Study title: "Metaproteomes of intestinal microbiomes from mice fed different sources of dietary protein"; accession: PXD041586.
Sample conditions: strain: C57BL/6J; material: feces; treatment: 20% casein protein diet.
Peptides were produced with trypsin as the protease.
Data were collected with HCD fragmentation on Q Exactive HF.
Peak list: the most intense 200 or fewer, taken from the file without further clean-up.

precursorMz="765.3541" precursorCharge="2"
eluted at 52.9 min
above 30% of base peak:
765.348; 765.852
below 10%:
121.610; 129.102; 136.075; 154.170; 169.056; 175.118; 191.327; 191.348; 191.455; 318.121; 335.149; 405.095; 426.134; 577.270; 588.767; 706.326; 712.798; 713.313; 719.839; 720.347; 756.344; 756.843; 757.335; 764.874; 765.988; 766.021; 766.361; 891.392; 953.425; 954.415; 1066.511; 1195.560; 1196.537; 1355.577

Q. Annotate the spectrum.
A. 175.118 is y1 +R, 335.149 is y2 +C[Carbamidomethyl], 577.270 is y4 +LE, 706.326 is y5 +E, 891.392 is y7 +NA, 588.767 is y9++ +RE, 953.425 is b8, 1066.511 is b9 +L, 1195.560 is b10 +E, 1355.577 is b11 +C[Carbamidomethyl], 318.121 is y2-NH3, 756.344 is precursor-H2O++, 756.843 is precursor-NH3++, 765.348 is precursor++, 765.852 is precursor++ M+1, 766.361 is precursor++ M+2

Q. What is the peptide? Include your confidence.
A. [Gln->pyro-Glu]-QLERENAELEC[Carbamidomethyl]R
ID confidence: 0.99

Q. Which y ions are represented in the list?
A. y1, y2, y4, y5, y7 and y9.